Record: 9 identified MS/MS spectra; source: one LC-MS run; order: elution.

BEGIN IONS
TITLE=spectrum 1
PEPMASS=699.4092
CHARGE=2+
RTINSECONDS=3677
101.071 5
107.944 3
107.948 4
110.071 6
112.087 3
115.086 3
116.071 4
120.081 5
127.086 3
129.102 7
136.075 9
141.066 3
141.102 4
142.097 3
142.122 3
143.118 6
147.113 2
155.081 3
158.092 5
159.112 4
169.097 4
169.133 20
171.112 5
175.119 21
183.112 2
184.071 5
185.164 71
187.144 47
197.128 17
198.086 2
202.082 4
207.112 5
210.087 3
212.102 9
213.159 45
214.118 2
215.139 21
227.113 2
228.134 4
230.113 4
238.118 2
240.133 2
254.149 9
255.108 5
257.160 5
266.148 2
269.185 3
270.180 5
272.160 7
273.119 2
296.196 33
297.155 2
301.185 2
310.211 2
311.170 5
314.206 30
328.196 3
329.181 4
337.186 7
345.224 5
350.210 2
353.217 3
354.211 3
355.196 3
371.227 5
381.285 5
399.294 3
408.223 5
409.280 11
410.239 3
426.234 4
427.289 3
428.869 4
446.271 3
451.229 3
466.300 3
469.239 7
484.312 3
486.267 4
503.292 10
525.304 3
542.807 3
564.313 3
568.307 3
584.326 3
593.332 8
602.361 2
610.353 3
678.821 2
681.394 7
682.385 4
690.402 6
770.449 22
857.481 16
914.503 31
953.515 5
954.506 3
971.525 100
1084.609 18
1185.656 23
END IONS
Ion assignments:
175.12 y1+ +R
345.22 y3+ +AV
446.27 y4+ +T
503.29 y5+ +G
602.36 y6+ +V
350.21 y7++ +P
770.45 y8+ +A
857.48 y9+ +S
914.50 y10+ +G
971.53 y11+ +G
486.27 y11++
1084.61 y12+ +L
542.81 y12++
1185.66 y13+ +T
593.33 y13++
213.16 b2+ +VI
314.21 b3+ +T
427.29 b4+ +L
484.31 b5+ +G
158.09 y1-NH3+
257.16 y2-NH3+
328.20 y3-NH3+
682.39 y7-NH3+
953.52 y11-H2O+
954.51 y11-NH3+
584.33 y13-H2O++
296.20 b3-H2O+
409.28 b4-H2O+
466.30 b5-H2O+
610.35 b7-H2O+
681.39 b8-H2O+
185.16 a2+
399.29 a4+
690.40 parent-H2O++
141.10 AP-CO internal
143.12 LG-CO internal
169.10 AP internal
169.13 PV-CO internal
171.11 LG internal
184.07 GGS-H2O internal
187.14 IT-CO internal
197.13 PV internal
202.08 GGS internal
212.10 GTA-H2O internal
215.14 IT internal
228.13 LGG internal
230.11 GTA internal
254.15 PVG internal
272.16 TLG internal
273.12 GGSA internal
329.18 TLGG internal
355.20 SAPV internal
426.23 PVGTA internal
525.30 PVGTAV internal
112.09 imm. R-NH3
Putative IDs:
1. VITLGGSAPVGTAVR | 0.99
Calculated mass: 1396.8038 Da
Cleavages seen: 12 of 14
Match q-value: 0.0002
Organism: Brugia malayi
Neutral mass: 1396.804 Da
Order taken from the database: V1-I2, A13-V14

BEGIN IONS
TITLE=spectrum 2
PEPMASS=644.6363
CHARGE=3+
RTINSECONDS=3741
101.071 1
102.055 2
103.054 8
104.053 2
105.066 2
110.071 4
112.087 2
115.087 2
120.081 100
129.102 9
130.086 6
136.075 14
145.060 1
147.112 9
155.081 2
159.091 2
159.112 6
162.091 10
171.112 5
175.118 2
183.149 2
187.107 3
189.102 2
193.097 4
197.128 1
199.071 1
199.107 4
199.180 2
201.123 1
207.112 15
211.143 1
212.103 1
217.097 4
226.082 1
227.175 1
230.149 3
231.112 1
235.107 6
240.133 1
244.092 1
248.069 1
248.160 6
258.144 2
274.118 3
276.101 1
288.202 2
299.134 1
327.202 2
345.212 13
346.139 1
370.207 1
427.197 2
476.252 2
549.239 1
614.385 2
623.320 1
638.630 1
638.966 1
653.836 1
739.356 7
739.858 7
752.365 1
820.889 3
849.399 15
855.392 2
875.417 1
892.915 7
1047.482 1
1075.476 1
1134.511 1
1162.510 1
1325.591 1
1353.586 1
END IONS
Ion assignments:
147.11 y1+ +K
248.16 y2+ +T
345.21 y3+ +P
476.25 y4+ +M
623.32 y5+ +F
752.37 y6+ +E
739.36 y14++
820.89 y15++ +Y
849.40 y16++ +G
892.92 y17++ +S
235.11 b2+ +FS
129.10 y1-H2O+
130.09 y1-NH3+
230.15 y2-H2O+
327.20 y3-H2O+
217.10 b2-H2O+
274.12 b3-H2O+
207.11 a2+
638.63 parent-H2O+++
145.06 SG internal
155.08 PG internal
171.11 PT-CO internal
199.11 PT internal
299.13 PGSG internal
102.06 imm. E
104.05 imm. M
112.09 imm. R-NH3
120.08 imm. F
136.08 imm. Y
638.97 parent-H2O+++ isotope
739.86 y14++ isotope
Putative IDs:
1. FSGYGDRPGSGVEFMPTK | 0.99
Calculated mass: 1930.8883 Da
Cleavages seen: 10 of 17
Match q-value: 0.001
Organism: Brugia malayi
Neutral mass: 1930.887 Da
Order taken from the database: G5-V12

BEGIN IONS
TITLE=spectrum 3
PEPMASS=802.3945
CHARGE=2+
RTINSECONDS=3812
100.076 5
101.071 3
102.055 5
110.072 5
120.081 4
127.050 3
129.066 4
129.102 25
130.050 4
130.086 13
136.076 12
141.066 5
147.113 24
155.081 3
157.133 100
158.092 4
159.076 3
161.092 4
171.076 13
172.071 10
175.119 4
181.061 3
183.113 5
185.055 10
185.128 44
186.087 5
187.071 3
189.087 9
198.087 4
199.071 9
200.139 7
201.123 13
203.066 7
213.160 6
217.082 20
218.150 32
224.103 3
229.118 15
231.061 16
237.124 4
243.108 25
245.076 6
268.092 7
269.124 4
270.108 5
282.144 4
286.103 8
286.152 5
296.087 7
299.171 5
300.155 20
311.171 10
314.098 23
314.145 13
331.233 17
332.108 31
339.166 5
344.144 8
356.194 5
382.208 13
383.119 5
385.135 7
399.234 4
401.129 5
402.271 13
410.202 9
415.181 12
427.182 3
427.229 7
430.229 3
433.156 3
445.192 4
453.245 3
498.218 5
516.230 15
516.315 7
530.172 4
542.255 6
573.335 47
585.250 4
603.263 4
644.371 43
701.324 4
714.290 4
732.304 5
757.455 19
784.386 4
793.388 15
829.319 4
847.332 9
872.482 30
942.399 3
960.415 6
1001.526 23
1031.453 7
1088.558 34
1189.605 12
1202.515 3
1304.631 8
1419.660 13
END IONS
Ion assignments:
147.11 y1+ +K
218.15 y2+ +A
331.23 y3+ +L
402.27 y4+ +A
516.32 y5+ +N
573.34 y6+ +G
644.37 y7+ +A
757.46 y8+ +L
872.48 y9+ +D
1001.53 y10+ +E
1088.56 y11+ +S
1189.61 y12+ +T
1304.63 y13+ +D
1419.66 y14+ +D
185.13 b2+ +AL
300.16 b3+ +D
415.18 b4+ +D
516.23 b5+ +T
603.26 b6+ +S
732.30 b7+ +E
847.33 b8+ +D
960.42 b9+ +L
1031.45 b10+ +A
1202.52 b12+ +GN
129.10 y1-H2O+
130.09 y1-NH3+
200.14 y2-H2O+
201.12 y2-NH3+
701.32 y14-H2O++
282.14 b3-H2O+
498.22 b5-H2O+
585.25 b6-H2O+
714.29 b7-H2O+
829.32 b8-H2O+
942.40 b9-H2O+
157.13 a2+
793.39 parent-H2O++
101.07 AG-CO internal
129.07 AG internal
158.09 NA-CO internal
161.09 TS-CO internal
171.08 TS-H2O internal
172.07 GN internal
186.09 NA internal
189.09 TS internal
199.07 DT-H2O internal
203.07 DD-CO internal
217.08 DT internal
229.12 LD internal
231.06 DD internal
243.11 AGN internal
245.08 ED internal
299.17 NAL internal
314.10 DDT-H2O internal
314.15 AGNA internal
332.11 DDT internal
344.14 LDD internal
356.19 LAGN internal
433.16 DTSE internal
445.19 LDDT internal
102.06 imm. E
Putative IDs:
1. ALDDTSEDLAGNALAK | 0.99
Calculated mass: 1602.7737 Da
Cleavages seen: 14 of 15
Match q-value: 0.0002
Organism: Brugia malayi
Neutral mass: 1602.774 Da
Order taken from the database: A1-L2

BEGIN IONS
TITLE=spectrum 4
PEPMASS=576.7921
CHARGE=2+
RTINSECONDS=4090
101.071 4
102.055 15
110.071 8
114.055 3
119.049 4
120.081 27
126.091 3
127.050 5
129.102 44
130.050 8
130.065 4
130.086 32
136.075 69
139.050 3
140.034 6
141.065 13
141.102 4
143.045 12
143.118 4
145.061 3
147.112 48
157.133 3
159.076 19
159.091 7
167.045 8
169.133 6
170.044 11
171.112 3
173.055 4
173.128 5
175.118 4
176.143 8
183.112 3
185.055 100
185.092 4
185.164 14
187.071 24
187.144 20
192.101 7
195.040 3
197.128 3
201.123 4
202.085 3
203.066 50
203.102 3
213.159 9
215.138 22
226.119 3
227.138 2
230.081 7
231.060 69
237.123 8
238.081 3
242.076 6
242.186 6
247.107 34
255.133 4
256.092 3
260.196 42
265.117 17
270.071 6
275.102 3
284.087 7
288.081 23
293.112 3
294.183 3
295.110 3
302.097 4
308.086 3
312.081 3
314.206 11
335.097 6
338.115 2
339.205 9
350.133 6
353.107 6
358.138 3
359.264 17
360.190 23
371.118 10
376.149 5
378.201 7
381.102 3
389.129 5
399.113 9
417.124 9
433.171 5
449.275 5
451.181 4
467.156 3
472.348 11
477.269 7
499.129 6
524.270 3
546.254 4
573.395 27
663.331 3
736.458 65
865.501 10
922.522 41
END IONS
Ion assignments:
147.11 y1+ +K
260.20 y2+ +L
359.26 y3+ +V
472.35 y4+ +L
573.40 y5+ +T
736.46 y6+ +Y
865.50 y7+ +E
922.52 y8+ +G
231.06 b2+ +DD
288.08 b3+ +G
417.12 b4+ +E
129.10 y1-H2O+
130.09 y1-NH3+
242.19 y2-H2O+
270.07 b3-H2O+
399.11 b4-H2O+
203.07 a2+
389.13 a4+
145.06 DG-CO internal
159.08 GE-CO internal
173.06 DG internal
185.16 LV-CO internal
187.07 GE internal
187.14 TL-CO internal
197.13 TL-H2O internal
213.16 LV internal
215.14 TL internal
237.12 YT-CO internal
247.11 YT-H2O internal
265.12 YT internal
275.10 EY-H2O internal
284.09 DGE-H2O internal
293.11 EY internal
302.10 DGE internal
314.21 TLV internal
350.13 GEY internal
360.19 YTL-H2O internal
378.20 YTL internal
451.18 GEYT internal
477.27 YTLV internal
102.06 imm. E
136.08 imm. Y
Putative IDs:
1. DDGEYTLVLK | 0.99
Calculated mass: 1151.5710 Da
Cleavages seen: 8 of 9
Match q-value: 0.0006
Organism: Brugia malayi
Neutral mass: 1151.570 Da
Order taken from the database: none

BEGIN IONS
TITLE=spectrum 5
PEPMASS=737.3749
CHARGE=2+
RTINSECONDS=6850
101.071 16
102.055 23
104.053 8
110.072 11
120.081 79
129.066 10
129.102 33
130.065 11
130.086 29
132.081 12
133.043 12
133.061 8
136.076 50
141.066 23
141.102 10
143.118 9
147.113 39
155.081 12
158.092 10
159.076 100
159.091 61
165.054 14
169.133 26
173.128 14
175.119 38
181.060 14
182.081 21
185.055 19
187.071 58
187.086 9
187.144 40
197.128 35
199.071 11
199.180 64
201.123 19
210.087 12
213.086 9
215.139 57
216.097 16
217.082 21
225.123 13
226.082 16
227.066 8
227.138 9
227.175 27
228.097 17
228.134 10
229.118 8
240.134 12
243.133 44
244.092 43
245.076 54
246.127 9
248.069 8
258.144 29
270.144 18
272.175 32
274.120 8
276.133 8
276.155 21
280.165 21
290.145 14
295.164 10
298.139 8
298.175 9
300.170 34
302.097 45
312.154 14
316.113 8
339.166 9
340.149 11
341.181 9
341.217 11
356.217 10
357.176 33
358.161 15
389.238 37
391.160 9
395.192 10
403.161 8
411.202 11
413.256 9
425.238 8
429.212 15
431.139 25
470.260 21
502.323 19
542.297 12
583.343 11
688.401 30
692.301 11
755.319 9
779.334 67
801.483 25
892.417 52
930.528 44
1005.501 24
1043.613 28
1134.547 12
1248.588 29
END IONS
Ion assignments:
147.11 y1+ +K
276.16 y2+ +E
389.24 y3+ +L
502.32 y4+ +I
688.40 y5+ +W
801.48 y6+ +I
930.53 y7+ +E
1043.61 y8+ +L
187.07 b2+ +DA
302.10 b3+ +D
431.14 b4+ +E
129.10 y1-H2O+
130.09 y1-NH3+
258.14 y2-H2O+
159.08 a2+
316.11 ADE internal
340.15 DEL-H2O internal
356.22 LEI internal
358.16 DEL internal
411.20 EIW-H2O internal
413.26 IWI internal
429.21 EIW internal
542.30 LEIW internal
102.06 imm. E
159.09 imm. W
Putative IDs:
1. DADELEIWILEK | 0.99
Calculated mass: 1472.7399 Da
Cleavages seen: 10 of 11
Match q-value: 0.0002
Organism: Brugia malayi
Neutral mass: 1472.735 Da
Order taken from the database: D1-A2
Another precursor seems to contribute: LINELISC[+57.0215]LEDR, charge 2, m/z 737.88; its peaks: y1+ 175.12, b2+ 227.18, y2+ 290.15, b3+ 341.22, b4+ 470.26, b5+ 583.34, y5+ 692.30, y6+ 779.33, y7+ 892.42, y8+ 1005.50, y9+ 1134.55, y10+ 1248.59

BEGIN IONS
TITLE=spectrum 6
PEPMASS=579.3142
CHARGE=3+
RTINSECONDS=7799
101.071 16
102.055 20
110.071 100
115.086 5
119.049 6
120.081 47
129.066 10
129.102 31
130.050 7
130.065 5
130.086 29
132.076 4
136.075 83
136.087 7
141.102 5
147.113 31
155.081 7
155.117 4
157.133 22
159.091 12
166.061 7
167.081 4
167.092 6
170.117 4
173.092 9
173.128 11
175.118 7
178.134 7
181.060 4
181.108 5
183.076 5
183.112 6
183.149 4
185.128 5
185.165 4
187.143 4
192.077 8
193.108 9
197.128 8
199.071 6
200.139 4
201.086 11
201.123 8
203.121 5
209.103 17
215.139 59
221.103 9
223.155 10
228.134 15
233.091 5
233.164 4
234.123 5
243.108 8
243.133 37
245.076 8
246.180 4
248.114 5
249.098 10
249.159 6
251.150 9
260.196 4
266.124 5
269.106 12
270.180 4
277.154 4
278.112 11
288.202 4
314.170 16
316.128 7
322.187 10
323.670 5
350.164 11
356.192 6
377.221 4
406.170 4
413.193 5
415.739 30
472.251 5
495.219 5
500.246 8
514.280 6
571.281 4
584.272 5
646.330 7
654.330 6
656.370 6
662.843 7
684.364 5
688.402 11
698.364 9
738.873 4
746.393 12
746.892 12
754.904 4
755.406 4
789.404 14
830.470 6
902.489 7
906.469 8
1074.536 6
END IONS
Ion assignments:
147.11 y1+ +K
260.20 y2+ +L
830.47 y7+
415.74 y7++
1074.54 y9+ +ED
662.84 y11++ +HL
698.36 y12++ +A
754.90 y13++ +L
129.07 b2+ +AG
228.13 b3+ +V
906.47 b9+
738.87 b14++
129.10 y1-H2O+
130.09 y1-NH3+
654.33 y11-NH3++
746.39 y13-NH3++
101.07 a2+
200.14 a3+
270.18 GVL internal
322.19 LAH internal
495.22 HLED internal
500.25 EDVR internal
102.06 imm. E
110.07 imm. H
746.89 y13-NH3++ isotope
755.41 y13++ isotope
Putative IDs:
1. AGVLAHLEDVRDEALK | 0.99
Calculated mass: 1734.9264 Da
Cleavages seen: 8 of 15
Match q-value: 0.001
Neutral mass: 1734.921 Da
Order taken from the database: A1-G2, H6-L7, E8-D9, V10-A14
Another precursor seems to contribute: LEAIYNQLFQHMVK, charge 3, m/z 578.64; its peaks: b2+ 243.13, y2+ 246.18, b3+ 314.17, y3+ 377.22, y4+ 514.28, y6+ 789.40, y7+ 902.49

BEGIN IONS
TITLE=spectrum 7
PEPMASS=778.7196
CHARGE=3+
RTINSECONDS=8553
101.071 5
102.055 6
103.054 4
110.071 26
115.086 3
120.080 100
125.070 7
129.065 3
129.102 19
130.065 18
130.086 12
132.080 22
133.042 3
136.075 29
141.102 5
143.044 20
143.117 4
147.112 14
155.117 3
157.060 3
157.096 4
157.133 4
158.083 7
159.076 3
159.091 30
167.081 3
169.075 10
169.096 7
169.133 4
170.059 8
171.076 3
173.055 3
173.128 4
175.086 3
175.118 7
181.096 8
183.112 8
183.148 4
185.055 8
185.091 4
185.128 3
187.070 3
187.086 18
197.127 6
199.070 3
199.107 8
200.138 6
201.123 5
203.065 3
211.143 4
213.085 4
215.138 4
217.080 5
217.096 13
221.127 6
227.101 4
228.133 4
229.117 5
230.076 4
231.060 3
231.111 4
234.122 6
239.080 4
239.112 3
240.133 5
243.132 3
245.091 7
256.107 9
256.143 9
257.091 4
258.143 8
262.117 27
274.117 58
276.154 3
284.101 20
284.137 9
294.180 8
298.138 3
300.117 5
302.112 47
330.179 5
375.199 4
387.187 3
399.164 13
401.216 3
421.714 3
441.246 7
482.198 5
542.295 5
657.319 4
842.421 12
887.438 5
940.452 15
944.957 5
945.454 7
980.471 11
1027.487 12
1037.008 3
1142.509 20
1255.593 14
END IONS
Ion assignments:
147.11 y1+ +K
276.15 y2+ +E
887.44 y15++
944.96 y16++ +D
980.47 y17++ +A
1037.01 y18++ +I
262.12 b2+ +FN
375.20 b3+ +I
129.10 y1-H2O+
130.09 y1-NH3+
258.14 y2-H2O+
387.19 y3-H2O+
245.09 b2-NH3+
234.12 a2+
230.08 DGG internal
401.22 TLW internal
102.06 imm. E
110.07 imm. H
120.08 imm. F
159.09 imm. W
945.45 y16++ isotope
Putative IDs:
1. FNIADGGFTELHTLWLNEEK | 0.90
Calculated mass: 2333.1328 Da
Cleavages seen: 6 of 19
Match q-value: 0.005
Organism: Brugia malayi
Neutral mass: 2333.137 Da
Order taken from the database: F1-N2, G6-E18
Another precursor seems to contribute: DWIDSPWDTFFK, charge 2, m/z 778.86; its peaks: y2+ 294.18, b2+ 302.11, y3+ 441.25, y4+ 542.30, y5+ 657.32, y7+ 940.45, y8+ 1027.49, y9+ 1142.51, y10+ 1255.59

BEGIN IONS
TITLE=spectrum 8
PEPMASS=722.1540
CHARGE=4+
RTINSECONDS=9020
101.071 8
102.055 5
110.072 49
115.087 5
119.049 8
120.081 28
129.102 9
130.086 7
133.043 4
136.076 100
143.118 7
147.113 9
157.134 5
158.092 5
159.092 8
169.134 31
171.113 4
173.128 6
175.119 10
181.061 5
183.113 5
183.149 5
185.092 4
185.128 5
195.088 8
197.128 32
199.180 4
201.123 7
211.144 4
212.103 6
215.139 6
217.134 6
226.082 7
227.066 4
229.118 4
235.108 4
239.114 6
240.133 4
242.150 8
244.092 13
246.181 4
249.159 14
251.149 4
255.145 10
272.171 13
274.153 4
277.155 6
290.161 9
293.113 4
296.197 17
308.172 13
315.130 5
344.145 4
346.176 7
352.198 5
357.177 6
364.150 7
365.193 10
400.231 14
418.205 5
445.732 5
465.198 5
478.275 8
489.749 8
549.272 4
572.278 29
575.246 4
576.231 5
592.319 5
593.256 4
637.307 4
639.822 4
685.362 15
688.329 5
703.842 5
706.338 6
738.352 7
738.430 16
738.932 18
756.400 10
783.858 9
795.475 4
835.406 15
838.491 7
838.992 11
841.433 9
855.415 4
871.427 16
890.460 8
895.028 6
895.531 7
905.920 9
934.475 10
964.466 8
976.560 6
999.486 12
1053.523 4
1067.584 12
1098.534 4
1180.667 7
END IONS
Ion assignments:
147.11 y1+ +K
246.18 y2+ +V
1067.58 y10+
1180.67 y11+ +L
738.43 y14++ +PVV
838.49 y16++ +SL
895.03 y17++ +L
976.56 y18++ +Y
171.11 b2+ +GL
308.17 b3+ +H
365.19 b4+ +G
478.28 b5+ +I
592.32 b6+ +N
835.41 b8+ +QD
418.21 b8++
934.48 b9+ +V
549.27 b10++ +Y
129.10 y1-H2O+
130.09 y1-NH3+
290.16 b3-H2O+
143.12 a2+
296.20 PVV internal
352.20 ITH internal
101.07 imm. Q
102.06 imm. E
110.07 imm. H
136.08 imm. Y
738.93 y14++ isotope
838.99 y16++ isotope
895.53 y17++ isotope
Putative IDs:
1. GLHGINQDVYLSLPVVLGENGITHIVK | 0.99
Calculated mass: 2884.5811 Da
Cleavages seen: 14 of 26
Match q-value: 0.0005
Organism: Brugia malayi
Neutral mass: 2884.587 Da
Order taken from the database: G1-L2, Q7-D8, S12-L13, P14-V16, G18-I25

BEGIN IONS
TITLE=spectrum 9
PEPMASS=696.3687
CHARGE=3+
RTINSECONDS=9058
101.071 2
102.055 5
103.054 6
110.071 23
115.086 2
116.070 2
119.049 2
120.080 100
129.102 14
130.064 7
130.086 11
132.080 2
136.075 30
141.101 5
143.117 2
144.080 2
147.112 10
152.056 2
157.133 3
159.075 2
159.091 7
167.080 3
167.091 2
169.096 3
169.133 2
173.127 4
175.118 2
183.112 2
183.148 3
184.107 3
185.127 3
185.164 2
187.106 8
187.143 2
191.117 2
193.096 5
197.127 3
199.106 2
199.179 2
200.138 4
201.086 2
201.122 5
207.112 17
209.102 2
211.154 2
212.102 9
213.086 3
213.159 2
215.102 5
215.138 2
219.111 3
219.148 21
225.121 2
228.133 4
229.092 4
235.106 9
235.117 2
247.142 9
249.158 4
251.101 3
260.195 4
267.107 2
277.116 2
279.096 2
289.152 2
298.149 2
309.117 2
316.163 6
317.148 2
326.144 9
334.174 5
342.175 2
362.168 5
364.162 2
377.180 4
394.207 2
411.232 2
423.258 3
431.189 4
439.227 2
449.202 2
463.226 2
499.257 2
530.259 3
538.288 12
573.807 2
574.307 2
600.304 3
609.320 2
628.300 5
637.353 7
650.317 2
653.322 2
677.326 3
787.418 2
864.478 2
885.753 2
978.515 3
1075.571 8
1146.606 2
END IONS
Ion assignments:
147.11 y1+ +K
260.20 y2+ +I
423.26 y3+ +Y
538.29 y4+ +D
637.35 y5+ +V
864.48 y7+ +NI
978.52 y8+ +N
1075.57 y9+ +P
1146.61 y10+ +A
573.81 y10++
247.14 b2+ +FV
334.17 b3+ +S
129.10 y1-H2O+
130.09 y1-NH3+
316.16 b3-H2O+
463.23 b4-H2O+
677.33 b6-H2O+
219.15 a2+
141.10 AP-CO internal
169.10 AP internal
184.11 PN-CO internal
185.16 IV-CO internal
187.11 VS internal
191.12 FA-CO internal
200.14 NI-CO internal
207.11 SF-CO internal
212.10 PN internal
213.16 IV internal
215.10 VD internal
219.11 FA internal
228.13 NI internal
229.09 NN internal
235.11 SF internal
251.10 DY-CO internal
279.10 DY internal
326.14 PNN internal
342.18 NNI internal
362.17 FVD internal
439.23 PNNI internal
449.20 SFVD internal
653.32 PNNIVD internal
120.08 imm. F
136.08 imm. Y
574.31 y10++ isotope
Putative IDs:
1. FVSFVDVFAPNNIVDYIK | 0.99
Calculated mass: 2086.0775 Da
Cleavages seen: 11 of 17
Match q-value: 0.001
Organism: Brugia malayi
Neutral mass: 2086.084 Da
Order taken from the database: F1-V2, F4-F8, N12-I13

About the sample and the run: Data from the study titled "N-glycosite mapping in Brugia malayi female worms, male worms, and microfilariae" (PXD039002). The sample was sourced from Brugia malayi. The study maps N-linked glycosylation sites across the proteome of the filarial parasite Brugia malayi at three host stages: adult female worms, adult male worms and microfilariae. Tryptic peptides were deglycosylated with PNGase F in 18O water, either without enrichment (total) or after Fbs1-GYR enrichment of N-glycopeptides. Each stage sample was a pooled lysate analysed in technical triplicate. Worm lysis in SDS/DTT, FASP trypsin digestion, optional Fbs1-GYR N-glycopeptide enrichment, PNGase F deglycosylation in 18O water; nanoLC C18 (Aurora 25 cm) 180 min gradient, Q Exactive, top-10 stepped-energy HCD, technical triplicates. Sample details: material: microfilariae; time: microfilariae; treatment: PNGase F deglycosylation in 18O water; extract: total tryptic peptides (no enrichment). Protein digestion was performed with trypsin. Instrument: Q Exactive (fragmentation by HCD).